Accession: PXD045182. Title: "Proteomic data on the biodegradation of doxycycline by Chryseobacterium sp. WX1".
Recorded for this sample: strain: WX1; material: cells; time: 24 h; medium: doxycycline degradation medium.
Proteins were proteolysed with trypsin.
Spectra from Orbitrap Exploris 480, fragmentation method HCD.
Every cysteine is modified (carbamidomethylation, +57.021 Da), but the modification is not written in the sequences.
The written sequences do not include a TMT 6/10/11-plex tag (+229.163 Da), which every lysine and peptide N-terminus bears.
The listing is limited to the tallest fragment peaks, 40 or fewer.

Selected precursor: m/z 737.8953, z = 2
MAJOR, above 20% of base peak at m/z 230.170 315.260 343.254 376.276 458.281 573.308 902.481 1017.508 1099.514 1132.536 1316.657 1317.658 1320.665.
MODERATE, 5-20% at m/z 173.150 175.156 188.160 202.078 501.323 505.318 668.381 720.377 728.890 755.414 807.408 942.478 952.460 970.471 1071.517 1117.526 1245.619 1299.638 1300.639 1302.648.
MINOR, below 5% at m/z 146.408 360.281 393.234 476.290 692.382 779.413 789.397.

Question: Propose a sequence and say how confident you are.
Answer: IDDFSYEK (99%)

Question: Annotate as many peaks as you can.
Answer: 376.276 is y1; 505.318 is y2; 668.381 is y3; 755.414 is y4; 902.481 is y5; 1017.508 is y6; 1132.536 is y7; 343.254 is b1; 458.281 is b2; 573.308 is b3; 720.377 is b4; 807.408 is b5; 970.471 is b6; 1099.514 is b7; 789.397 is b5-18; 952.460 is b6-18; 315.260 is a1; 692.382 is a4; 779.413 is a5; 942.478 is a6; 1071.517 is a7; 728.890 is precursor-18^2; 230.170 is intact tag

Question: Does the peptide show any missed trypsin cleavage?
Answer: There are none.

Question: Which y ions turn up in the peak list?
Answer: y1, y2, y3, y4, y5, y6 and y7.

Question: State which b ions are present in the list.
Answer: b1, b2, b3, b4, b5, b6 and b7.

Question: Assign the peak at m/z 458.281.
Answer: Peak at m/z 458.281, assigned b2: the first 2 residues (ID), charge 1+.